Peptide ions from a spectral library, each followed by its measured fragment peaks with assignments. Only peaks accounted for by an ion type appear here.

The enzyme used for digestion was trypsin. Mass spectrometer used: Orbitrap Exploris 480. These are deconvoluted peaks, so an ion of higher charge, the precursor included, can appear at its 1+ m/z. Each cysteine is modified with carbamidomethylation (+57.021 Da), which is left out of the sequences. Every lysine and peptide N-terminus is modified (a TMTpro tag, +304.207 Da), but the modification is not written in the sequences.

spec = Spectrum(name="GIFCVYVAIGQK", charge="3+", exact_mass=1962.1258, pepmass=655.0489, peak_mz=[120.080, 136.075, 263.140, 451.319, 475.320, 579.379, 622.388, 636.400, 749.485, 782.418, 820.519, 881.487, 1044.553], relInt=[15, 92, 8, 46, 10, 17, 28, 70, 8, 100, 5, 98, 35], assignment=["immonium F", "immonium Y", "int(VY)", "y1", "b2", "y2", "b3", "y3", "y4", "b4", "y5", "b5", "b6"])
Assignment confidence: 99%